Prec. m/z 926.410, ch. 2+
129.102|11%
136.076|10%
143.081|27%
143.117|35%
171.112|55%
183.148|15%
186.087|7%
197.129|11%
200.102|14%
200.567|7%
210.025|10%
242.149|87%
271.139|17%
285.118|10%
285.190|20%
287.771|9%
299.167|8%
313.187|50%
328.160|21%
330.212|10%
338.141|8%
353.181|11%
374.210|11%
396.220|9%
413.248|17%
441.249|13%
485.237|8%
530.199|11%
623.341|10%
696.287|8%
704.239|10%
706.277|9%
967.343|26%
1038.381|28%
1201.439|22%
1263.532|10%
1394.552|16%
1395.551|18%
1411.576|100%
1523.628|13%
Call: GIAAQPLYAGYCNHENM (0.99)
Observed mass: 1850.805 Da
Order not shown by the fragments: G1-I2, P6-L7, G10-N13, H14-M17
Peak identities: imm Y (136.076) | AA internal (143.081) | a2 (143.117) | b2 (171.112) | AQ internal (200.102) | b3 (242.149) | AAQ internal (271.139) | a4 (285.190) | b4 (313.187) | PLY internal (374.210) | a5 (413.248) | b5 (441.249) | y4 (530.199) | y8 (967.343) | y9 (1038.381) | y10 (1201.439) | y12-NH3 (1394.552) | y12-NH3 isotope (1395.551) | y12 (1411.576)

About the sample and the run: The study covers Homo sapiens and Mus musculus. The peptides result from digestion with trypsin. MS/MS acquired on Q Exactive.